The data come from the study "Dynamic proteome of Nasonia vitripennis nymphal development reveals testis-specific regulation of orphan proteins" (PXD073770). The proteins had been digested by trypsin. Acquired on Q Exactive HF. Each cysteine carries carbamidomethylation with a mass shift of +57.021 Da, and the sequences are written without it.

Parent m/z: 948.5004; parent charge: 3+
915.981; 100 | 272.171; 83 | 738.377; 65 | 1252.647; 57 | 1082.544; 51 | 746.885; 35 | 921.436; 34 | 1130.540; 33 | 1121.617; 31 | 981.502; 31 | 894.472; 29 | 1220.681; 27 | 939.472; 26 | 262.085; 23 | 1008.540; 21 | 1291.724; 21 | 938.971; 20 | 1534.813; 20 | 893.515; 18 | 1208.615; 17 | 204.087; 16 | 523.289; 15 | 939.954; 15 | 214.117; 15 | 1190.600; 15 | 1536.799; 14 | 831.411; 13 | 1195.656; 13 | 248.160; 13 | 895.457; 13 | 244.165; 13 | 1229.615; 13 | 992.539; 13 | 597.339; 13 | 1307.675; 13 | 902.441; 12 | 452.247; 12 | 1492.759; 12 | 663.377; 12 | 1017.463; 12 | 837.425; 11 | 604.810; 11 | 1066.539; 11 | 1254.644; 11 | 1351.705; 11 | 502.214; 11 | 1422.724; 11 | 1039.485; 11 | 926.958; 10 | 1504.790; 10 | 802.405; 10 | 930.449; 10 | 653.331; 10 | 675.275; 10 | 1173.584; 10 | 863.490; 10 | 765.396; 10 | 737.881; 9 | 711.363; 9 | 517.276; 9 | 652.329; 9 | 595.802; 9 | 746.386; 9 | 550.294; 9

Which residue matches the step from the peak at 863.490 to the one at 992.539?
The spacing comes out at 129.049. That corresponds to glutamate (E), residue mass 129.043.

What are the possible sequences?
ELHGLITVESEVNAVGITSGVPDEHIK
Match probability: 0.98

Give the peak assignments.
{"y6+": 738.377, "y8+ +GV": 894.472, "y9+ +S": 981.502, "y10+ +T": 1082.544, "y12+ +GI": 1252.647, "y13+ +V": 1351.705, "y15+ +NA": 1536.799, "b5+": 550.294, "b6+ +I": 663.377, "b8+ +TV": 863.490, "b9+ +E": 992.539, "b11+ +SE": 1208.615, "b11++": 604.810, "b12+ +V": 1307.675, "b13++ +N": 711.363, "b14+ +A": 1492.759, "b14++": 746.885, "b11-H2O+": 1190.600, "b11-H2O++": 595.802, "b14-H2O++": 737.881}
Another precursor seems to contribute: GGM[Oxidation]VDQAVLDKLEAGFTK (2+), giving y2+ 248.160, b3+ 262.085, y4+ 452.247, y5+ 523.289, y6+ 652.329, b7+ 675.275, y9+ 1008.540, y10+ 1121.617, y11+ 1220.681, y12+ 1291.724, y14+ 1534.813